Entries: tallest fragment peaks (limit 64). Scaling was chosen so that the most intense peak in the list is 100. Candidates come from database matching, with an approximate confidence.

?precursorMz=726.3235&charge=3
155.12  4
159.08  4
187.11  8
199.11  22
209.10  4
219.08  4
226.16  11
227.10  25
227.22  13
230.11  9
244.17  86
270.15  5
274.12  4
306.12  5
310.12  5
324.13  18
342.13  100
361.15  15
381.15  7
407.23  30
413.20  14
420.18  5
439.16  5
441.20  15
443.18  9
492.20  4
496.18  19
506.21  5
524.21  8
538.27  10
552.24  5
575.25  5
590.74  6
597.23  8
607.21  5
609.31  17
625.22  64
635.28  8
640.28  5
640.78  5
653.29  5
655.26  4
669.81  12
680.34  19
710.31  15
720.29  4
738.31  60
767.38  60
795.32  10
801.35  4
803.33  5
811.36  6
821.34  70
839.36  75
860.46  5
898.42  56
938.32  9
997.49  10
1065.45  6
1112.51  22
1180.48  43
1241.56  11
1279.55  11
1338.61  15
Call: DAHGDEITPEDVMSAAMYPK
Chance of being right: 0.99
Elemental formula: C92H141N23O34S2; Calculated mass: 2175.9453 Da; Share of listed intensity explained: 89%; Bonds covered: 16 of 19; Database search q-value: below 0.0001; Measured neutral mass: 2175.949 Da; Order not shown by the fragments: D1-H3, P19-K20
Peaks accounted for: 342.13 (internal-PED), 244.17 (y2), 839.36 (b8), 821.34 (b8-H2O), 625.22 (b6), 767.38 (y7), 738.31 (b7), 898.42 (y8), 1180.48 (b11), 407.23 (y3), 227.10 (internal-PE), 1112.51 (y10), 199.11 (internal-TP), 496.18 (b5), 680.34 (y6), 324.13 (b3), 609.31 (y5), 710.31 (a7), 441.20 (y8-NH3^2), 1338.61 (y12), 361.15 (internal-MSAA), 669.81 (y12^2), 1279.55 (b12), 226.16 (y2-H2O), 1241.56 (y11), 997.49 (y9), 538.27 (y4), 230.11 (internal-SAA), 443.18 (internal-TPED), 597.23 (a6), 381.15 (b4), 1065.45 (b10), 590.74 (b11^2), 811.36 (a8), 420.18 (b8^2), 640.78 (b12^2 13C), 640.28 (b12^2), 306.12 (b3-H2O), 607.21 (b6-H2O), 310.12 (internal-HGD), 439.16 (internal-HGDE), 720.29 (b7-H2O), 209.10 (internal-AH), 159.08 (a2), 274.12 (internal-AAM), 219.08 (internal-MS)

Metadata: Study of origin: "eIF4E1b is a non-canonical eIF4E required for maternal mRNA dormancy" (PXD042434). The sample derives from Danio rerio. The study asks how the germline-specific cap-binding protein eIF4E1b stores and represses maternal mRNAs in zebrafish. Interaction partners were identified by anti-GFP immunoprecipitation with mass spectrometry from oocytes and embryos expressing GFP-tagged eIF4E1b or eIF4E1c, with wild-type lysates as bead controls. TMT proteomics of embryo stages and proteomics of mutant gonads were also performed. Proteolysis: trypsin. Which fragmentation method? HCD.